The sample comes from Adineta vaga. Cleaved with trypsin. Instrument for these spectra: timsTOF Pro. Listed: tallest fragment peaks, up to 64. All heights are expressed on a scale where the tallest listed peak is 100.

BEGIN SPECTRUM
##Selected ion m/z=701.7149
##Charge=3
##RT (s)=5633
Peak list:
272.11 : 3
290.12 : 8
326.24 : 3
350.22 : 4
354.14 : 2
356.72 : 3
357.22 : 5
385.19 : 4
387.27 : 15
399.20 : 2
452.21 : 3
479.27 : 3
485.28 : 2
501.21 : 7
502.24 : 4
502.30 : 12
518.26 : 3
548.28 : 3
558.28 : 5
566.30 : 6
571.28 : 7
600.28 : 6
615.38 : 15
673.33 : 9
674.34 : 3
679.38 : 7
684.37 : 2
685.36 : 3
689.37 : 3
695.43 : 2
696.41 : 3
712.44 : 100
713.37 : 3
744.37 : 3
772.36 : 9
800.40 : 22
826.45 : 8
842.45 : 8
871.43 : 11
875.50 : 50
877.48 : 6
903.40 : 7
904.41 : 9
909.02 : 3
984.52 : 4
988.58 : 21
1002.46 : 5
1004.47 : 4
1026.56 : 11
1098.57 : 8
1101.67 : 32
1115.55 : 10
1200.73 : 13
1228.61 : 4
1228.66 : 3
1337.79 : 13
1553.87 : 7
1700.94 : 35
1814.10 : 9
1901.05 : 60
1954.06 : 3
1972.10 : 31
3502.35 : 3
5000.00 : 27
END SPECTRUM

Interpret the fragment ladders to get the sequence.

The precursor at m/z 701.7149 with charge 3+ has a neutral mass of 2102.123 Da.

Start at 19.018 (water plus a proton) and follow the y series from the C-terminus:
y ion 387.27: +368.25 = an unassigned stretch
y ion 502.30: +115.03 = D
y ion 615.38: +113.08 = L/I
y ion 712.44: +97.06 = P
y ion 875.50: +163.06 = Y
y ion 988.58: +113.08 = L/I
y ion 1101.67: +113.09 = L/I
y ion 1200.73: +99.06 = V
y ion 1337.79: +137.06 = H
y ion 1553.87: +216.08 = a gap consistent with D + T, or E + S
y ion 1700.94: +147.07 = F
y ion 1901.05: +200.11 = a gap consistent with L/I + S, or T + V
y ion 1972.10: +71.05 = A
From the final y ion to the full peptide (MH+): 131.03 = M

b series, read from the N-terminus, starting from a proton (1.007):
b ion 290.12: +289.11 = an unassigned stretch
b ion 903.40: +613.28 = an unassigned stretch
b ion 1002.46: +99.06 = V
b ion 1115.55: +113.09 = L/I

Across the two ladders, b 290.12 to the complement of y 1901.05: 87.03 = S
Across the two ladders, b 290.12 to the complement of y 1700.94: 113.08 = L/I

Reading, N- to C-terminus: MASLF{216.08}HVLLYPLD{368.25} (unresolved stretches are given as masses). Read L as L or I.

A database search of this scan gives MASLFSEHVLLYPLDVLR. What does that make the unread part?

216.08 = SE (calculated 216.075)
368.25 = VLR (calculated 368.254)
Total: 2102.123 Da calculated, 2102.123 Da from the precursor.

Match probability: 99%
Assigned peaks: 712.44 (y6), 1901.05 (y16), 875.50 (y7), 1700.94 (y14), 1101.67 (y9), 1972.10 (y17), 988.58 (y8), 387.27 (y3), 615.38 (y5), 1337.79 (y11), 1200.73 (y10), 502.30 (y4), 1115.55 (b10), 290.12 (b3), 1553.87 (y13), 501.21 (int. FSEH), 903.40 (b8), 558.28 (b10++), 1002.46 (b9), 385.19 (b4-H2O), 350.22 (int. HVL), 272.11 (b3-H2O), 1228.66 (b11), 1954.06 (y17-H2O), 356.72 (y6++), 452.21 (b8++), 354.14 (int. SEH)